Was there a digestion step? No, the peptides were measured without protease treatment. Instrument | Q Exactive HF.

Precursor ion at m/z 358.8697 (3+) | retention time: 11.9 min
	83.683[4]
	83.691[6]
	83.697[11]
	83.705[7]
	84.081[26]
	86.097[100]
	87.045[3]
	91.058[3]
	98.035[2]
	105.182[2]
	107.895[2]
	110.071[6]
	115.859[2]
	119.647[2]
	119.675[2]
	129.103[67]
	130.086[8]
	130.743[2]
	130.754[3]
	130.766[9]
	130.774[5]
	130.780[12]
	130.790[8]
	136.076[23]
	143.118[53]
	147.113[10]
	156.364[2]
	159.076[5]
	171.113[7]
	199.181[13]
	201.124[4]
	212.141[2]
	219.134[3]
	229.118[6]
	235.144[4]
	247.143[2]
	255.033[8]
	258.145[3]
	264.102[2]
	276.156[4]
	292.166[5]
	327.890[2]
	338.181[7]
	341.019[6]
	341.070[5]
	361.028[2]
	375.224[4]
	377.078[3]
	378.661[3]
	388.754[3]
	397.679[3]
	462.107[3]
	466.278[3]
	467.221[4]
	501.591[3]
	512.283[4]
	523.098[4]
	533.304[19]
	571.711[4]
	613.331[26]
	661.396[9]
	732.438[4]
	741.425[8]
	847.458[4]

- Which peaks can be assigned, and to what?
  84.081 (K-NH3 immonium), 110.071 (H immonium), 129.103 (y1-H2O), 130.086 (y1-NH3), 136.076 (Y immonium), 143.118 (a2), 147.113 (y1), 171.113 (b2), 258.145 (y2-H2O), 276.156 (y2), 338.181 (internal THV), 375.224 (y3), 466.278 (internal KTHV), 512.283 (y4), 613.331 (y5), 741.425 (y6)

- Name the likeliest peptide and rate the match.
  AVYKTHVEK (99%)

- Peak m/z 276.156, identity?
  m/z 276.156 represents y2, namely the last 2 residues (EK), charge 1+.

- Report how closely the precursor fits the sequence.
  Theoretical m/z = 358.8696, thus error = +0.3 ppm.

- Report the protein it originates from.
  Caspase-4 (CASP4, P49662), residues 290 to 298.

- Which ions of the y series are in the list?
  y1, y2, y3, y4, y5 and y6.